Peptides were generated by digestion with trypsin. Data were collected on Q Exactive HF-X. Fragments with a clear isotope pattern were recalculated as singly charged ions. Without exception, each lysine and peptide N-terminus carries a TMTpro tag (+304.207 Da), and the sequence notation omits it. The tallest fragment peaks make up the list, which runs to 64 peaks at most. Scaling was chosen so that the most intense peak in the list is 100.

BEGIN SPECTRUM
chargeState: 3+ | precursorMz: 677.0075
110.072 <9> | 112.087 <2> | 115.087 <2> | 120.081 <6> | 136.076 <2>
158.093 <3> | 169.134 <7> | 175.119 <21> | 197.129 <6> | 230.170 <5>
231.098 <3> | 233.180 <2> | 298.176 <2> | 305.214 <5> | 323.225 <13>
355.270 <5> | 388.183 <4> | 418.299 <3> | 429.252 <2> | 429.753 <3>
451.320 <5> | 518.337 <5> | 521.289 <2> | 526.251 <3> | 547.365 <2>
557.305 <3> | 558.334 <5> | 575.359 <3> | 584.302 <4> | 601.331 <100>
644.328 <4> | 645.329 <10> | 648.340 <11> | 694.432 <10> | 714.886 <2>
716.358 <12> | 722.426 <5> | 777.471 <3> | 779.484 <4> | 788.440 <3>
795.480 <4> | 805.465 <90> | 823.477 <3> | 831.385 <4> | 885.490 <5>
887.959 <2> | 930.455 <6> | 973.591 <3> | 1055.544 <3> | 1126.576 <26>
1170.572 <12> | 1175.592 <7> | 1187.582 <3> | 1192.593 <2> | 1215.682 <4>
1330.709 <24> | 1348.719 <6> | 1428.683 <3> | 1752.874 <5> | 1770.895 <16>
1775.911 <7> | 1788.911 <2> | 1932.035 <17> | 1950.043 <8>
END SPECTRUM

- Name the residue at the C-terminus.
  Residue: arginine (R).

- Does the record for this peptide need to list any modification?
  Yes; phosphorylation on T5.

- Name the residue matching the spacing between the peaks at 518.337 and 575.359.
  Spacing 57.022 -> glycine (G), residue mass 57.021.

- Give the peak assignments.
  175.119 is y_1 | 601.331 is y_5 | 716.358 is y_6 | 831.385 is y_7 | 930.455 is y_8 | 1126.576 is y_10 | 518.337 is b_2 | 575.359 is b_3 | 722.426 is b_4 | 1428.683 is b_10 | 158.093 is y_1-NH3 | 388.183 is y_3-NH3 | 584.302 is y_5-NH3 | 558.334 is b_3-NH3 | 805.465 is b_5-H3PO4 | 1215.682 is b_9-H3PO4 | 1330.709 is b_10-H3PO4 | 547.365 is a_3 | 694.432 is a_4 | 169.134 is int. PV-CO | 197.129 is int. PV | 231.098 is int. TE | 298.176 is int. PVT | 526.251 is int. PVVDD | 112.087 is immonium R-NH3 | 120.081 is immonium F | 305.214 is whole tag

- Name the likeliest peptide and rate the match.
  GRGFT[Phospho]PVVDDPVTER
How sure: firm
Also possible: none in contention

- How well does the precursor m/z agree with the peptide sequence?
  The expected m/z is 677.0073, making the error +0.2 ppm.

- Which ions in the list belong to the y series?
  y1, y5, y6, y7, y8 and y10.

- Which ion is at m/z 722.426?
  At m/z 722.426: b_4, corresponding to the first 4 residues (GRGF), charge 1+.